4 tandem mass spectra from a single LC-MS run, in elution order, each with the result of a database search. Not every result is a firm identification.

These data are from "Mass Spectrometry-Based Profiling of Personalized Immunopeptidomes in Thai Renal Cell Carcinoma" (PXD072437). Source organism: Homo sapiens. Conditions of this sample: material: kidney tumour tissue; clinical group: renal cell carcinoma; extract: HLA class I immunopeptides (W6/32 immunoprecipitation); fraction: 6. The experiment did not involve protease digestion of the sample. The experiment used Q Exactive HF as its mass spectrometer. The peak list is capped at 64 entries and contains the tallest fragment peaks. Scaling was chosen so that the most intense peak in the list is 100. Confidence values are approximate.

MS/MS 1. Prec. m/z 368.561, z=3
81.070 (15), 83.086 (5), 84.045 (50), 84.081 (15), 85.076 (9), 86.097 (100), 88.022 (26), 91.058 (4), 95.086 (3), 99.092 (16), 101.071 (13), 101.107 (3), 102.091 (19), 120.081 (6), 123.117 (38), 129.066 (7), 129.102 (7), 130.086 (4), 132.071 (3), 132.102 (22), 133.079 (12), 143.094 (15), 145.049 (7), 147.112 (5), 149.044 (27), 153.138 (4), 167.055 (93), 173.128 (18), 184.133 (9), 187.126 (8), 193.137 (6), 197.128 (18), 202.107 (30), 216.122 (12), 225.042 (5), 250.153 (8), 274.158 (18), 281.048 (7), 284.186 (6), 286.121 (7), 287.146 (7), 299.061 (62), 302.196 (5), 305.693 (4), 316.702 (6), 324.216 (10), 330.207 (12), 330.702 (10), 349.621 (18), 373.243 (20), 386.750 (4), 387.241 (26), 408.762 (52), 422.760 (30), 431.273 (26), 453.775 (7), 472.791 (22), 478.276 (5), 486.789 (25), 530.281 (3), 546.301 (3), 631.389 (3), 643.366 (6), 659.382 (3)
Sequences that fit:
#1 RSFRILAQI, probability 90%
Peak labels:
86.097	Imm-L/I
84.045	Imm-Q-NH3
422.760	b7²⁺
387.241	b6²⁺
486.789	b8²⁺
132.102	y1
274.158	b4²⁺
101.071	Imm-Q
330.702	b5²⁺
643.366	b5-NH3
120.081	Imm-F
478.276	b8-NH3²⁺
530.281	b4-NH3

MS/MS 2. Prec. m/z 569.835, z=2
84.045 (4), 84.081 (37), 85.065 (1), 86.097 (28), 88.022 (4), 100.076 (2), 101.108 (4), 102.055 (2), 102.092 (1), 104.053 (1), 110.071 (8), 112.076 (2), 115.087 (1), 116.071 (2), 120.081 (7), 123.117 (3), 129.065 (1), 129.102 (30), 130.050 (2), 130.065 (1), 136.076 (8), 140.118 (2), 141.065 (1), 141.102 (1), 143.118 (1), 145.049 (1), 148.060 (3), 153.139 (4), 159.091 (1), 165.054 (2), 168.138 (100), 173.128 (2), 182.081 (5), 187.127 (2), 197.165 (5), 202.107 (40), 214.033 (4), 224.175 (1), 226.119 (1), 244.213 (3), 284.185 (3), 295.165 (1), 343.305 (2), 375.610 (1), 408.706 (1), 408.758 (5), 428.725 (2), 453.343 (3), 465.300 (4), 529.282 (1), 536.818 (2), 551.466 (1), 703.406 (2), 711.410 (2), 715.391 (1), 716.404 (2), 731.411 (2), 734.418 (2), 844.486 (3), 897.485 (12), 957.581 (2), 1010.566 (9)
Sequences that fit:
#1 KIADRFLLY, probability 60%
#2 KITFRTPLY, probability 30%
Different peptides fit this precursor.
Peak labels, taking the likeliest candidate:
84.081	Imm-K-NH3
86.097	Imm-L/I
897.485	y7
1010.566	y8
136.076	Imm-Y
120.081	Imm-F
182.081	y1
101.108	a1
957.581	b8
711.410	y5
731.411	b6
295.165	y2
224.175	b2-H2O

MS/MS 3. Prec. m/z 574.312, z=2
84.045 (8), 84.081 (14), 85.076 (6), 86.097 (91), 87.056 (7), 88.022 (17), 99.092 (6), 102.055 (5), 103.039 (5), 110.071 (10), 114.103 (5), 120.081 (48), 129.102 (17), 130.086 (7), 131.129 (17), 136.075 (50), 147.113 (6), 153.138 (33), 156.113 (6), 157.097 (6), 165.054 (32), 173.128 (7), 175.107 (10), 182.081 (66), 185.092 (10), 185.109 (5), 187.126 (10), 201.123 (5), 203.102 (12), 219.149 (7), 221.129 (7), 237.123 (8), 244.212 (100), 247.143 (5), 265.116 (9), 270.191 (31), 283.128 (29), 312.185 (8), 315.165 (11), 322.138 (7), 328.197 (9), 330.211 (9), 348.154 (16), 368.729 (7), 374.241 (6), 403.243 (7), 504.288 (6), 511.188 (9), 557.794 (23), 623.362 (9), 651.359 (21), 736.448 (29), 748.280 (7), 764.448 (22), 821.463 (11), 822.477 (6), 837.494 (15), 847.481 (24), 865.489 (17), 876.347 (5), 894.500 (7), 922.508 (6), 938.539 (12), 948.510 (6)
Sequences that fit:
#1 FVRTFLTTY, probability 99%
Peak labels:
86.097	Imm-L/I
182.081	y1
136.075	Imm-Y
120.081	Imm-F
283.128	y2
736.448	a6
847.481	b7-H2O
764.448	b6
651.359	b5
865.489	b7
837.494	a7
265.116	y2-H2O
623.362	a5
403.243	b3
219.149	a2
504.288	b4
247.143	b2

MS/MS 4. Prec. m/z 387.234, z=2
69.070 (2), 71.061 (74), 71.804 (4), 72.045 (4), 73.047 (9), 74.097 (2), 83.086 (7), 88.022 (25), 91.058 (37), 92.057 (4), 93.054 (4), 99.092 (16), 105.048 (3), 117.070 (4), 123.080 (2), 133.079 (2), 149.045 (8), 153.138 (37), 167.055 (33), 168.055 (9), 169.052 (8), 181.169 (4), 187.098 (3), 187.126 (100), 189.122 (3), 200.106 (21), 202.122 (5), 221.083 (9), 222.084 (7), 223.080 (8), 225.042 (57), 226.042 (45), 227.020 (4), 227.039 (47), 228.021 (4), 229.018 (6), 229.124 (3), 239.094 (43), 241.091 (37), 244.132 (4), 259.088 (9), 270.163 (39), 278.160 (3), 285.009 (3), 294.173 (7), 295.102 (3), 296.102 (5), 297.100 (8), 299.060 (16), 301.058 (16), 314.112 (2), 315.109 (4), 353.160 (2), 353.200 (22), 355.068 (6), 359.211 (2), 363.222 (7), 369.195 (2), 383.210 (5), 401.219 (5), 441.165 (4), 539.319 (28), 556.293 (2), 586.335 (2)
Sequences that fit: unassigned